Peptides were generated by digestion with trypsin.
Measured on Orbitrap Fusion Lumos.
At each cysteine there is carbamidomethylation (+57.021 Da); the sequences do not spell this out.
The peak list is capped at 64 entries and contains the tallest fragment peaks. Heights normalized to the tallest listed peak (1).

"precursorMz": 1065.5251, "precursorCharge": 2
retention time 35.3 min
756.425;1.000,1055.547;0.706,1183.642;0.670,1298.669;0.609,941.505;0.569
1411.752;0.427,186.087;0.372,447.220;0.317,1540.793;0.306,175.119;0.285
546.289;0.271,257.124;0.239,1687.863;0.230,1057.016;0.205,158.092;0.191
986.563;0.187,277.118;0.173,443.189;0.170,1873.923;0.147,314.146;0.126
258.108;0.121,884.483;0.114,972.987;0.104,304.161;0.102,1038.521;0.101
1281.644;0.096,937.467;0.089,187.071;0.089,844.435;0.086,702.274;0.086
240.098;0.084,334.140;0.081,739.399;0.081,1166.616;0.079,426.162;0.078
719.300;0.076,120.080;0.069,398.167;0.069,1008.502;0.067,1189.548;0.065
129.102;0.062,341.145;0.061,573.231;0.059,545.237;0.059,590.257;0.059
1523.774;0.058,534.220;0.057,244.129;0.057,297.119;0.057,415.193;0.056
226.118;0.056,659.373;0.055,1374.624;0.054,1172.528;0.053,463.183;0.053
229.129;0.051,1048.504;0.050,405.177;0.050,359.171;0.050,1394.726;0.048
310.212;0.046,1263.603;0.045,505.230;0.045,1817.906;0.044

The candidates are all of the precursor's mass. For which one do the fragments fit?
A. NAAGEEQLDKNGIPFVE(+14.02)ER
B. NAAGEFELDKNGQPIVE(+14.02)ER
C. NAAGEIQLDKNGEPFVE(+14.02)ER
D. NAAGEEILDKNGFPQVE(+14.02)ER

Best fit: B

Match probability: 85%
Other contenders: NAAGEFELDKNGQPIVEE(+14.02)R: 5%
Assignments (top candidate):
Imm-F	120.08
a2	158.09
y1	175.12
b2	186.09
int GE	187.07
int QP	226.12
a3	229.13
b3-NH3	240.10
int DK	244.13
b3	257.12
int AGE	258.11
int EF	277.12
b4-NH3	297.12
y2	304.16
int PIV	310.21
b4	314.15
int GEF	334.14
int AGEF	405.18
a5	415.19
b5-NH3	426.16
b5	443.19
y3	447.22
int GEFE	463.18
int FELD	505.23
y4	546.29
b6-NH3	573.23
b6	590.26
y5	659.37
b7-NH3	702.27
b7	719.30
y6-NH3	739.40
y6	756.43
y14^2+	844.44
y7	884.48
y16^2+	937.47
y8	941.51
y17^2+	972.99
y18^2+	1008.50
y9-NH3	1038.52
y9	1055.55
parent-NH3^2+	1057.02
y10-NH3	1166.62
b11-NH3	1172.53
y10	1183.64
b11	1189.55
y11-NH3	1281.64
y11	1298.67
b13	1374.62
y12-NH3	1394.73
y12	1411.75
y13-NH3	1523.77
y13	1540.79
y14	1687.86
y16	1873.92